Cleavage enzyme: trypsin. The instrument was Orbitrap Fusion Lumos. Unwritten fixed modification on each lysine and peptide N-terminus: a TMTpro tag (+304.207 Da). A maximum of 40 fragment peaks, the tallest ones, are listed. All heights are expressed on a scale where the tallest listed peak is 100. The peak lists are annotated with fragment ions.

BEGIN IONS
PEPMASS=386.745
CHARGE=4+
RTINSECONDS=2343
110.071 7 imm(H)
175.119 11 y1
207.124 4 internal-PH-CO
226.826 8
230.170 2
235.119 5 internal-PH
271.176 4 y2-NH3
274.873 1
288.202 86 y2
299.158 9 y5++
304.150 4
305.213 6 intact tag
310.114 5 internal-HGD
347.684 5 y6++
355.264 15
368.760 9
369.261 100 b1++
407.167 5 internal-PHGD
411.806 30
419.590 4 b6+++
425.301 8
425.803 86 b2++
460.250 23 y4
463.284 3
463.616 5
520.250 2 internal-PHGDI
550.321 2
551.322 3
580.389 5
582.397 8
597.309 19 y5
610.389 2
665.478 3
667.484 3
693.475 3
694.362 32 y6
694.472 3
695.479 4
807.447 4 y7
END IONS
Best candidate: KIPHGDIR (99%)
Modifications: only the fixed ones
Molecular formula: C57[13C]14H120N16[15N]4O17
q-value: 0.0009
Order not shown by the fragments: G5-D6